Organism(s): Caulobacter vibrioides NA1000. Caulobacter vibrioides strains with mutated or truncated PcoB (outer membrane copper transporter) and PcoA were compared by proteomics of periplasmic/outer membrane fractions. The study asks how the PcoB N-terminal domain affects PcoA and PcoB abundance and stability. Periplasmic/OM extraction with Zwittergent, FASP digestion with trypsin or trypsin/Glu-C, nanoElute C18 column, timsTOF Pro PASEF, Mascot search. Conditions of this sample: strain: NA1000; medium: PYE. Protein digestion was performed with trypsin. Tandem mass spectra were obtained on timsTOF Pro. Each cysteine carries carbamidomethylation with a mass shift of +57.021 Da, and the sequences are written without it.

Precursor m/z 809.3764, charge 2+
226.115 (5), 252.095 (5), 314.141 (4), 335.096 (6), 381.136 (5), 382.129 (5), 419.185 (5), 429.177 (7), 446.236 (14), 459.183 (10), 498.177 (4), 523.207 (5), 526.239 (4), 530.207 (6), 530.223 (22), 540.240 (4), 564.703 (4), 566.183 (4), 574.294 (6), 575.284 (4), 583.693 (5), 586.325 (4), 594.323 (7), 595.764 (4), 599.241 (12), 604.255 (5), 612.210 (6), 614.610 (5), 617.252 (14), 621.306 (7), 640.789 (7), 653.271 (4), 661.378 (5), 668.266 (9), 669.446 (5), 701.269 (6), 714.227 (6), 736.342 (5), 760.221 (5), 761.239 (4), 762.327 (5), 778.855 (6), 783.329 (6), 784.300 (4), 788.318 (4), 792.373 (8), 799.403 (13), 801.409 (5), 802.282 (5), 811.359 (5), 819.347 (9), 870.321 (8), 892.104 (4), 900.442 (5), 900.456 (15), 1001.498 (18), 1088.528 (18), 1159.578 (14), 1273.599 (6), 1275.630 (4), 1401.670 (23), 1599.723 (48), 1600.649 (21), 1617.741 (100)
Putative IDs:
#1 TDQNASTTPQGASPSR | 0.99
PTMs: none
Calculated mass: 1616.7390 Da
Error: -0.5 ppm
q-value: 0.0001
Observed mass: 1616.738 Da
Matched peaks:
y(4) 446.236
b(4) 459.183
b(5) 530.223
y(6) 574.294
b(6)-H2O 599.241
b(6) 617.252
b(7)-NH3 701.269
y(8) 799.403
b(8) 819.347
y(9) 900.456
y(10) 1001.498
y(11) 1088.528
y(12) 1159.578
y(13) 1273.599
y(14) 1401.670
precursor 1617.741